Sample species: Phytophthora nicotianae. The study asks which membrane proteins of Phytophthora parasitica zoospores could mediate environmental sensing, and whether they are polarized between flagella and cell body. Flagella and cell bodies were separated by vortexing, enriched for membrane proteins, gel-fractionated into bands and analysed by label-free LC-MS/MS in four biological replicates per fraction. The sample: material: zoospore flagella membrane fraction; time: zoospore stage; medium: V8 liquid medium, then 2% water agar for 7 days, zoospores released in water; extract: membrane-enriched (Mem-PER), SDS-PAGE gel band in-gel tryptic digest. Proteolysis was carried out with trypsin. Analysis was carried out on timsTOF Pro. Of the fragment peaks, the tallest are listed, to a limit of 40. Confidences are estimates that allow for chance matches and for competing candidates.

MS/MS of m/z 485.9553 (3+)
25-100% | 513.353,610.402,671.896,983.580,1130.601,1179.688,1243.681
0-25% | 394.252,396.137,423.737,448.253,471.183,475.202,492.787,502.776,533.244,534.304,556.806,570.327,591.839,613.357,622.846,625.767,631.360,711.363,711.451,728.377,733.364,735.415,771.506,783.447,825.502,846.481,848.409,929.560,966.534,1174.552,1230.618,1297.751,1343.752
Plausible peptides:
1) LVIM(ox)ASNTPPLRK: near certain, 99%
Modifications: oxidation on M4
Calculated mass: 1454.8279 Da
Precursor mass error: +11.1 ppm
Cleavages seen: 7 of 12
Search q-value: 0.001
Protein: 60S ribosomal protein L30 (L914_18857, W2FTT6)
Organism: Phytophthora nicotianae
Precursor neutral mass: 1454.844 Da
Order not shown by the fragments: L1-V2, A5-S6, P10-K13
Ion assignments:
- y4, 513.353
- y5, 610.402
- y6, 711.451
- y7, 825.502
- y9, 983.580
- y10, 1130.601
- y11, 1243.681
- b6, 631.360
- y8-NH3^2+, 448.253
- y9-NH3, 966.534
- y10-H2O^2+, 556.806
- y11-CH4SO, 1179.688
- b7-NH3, 728.377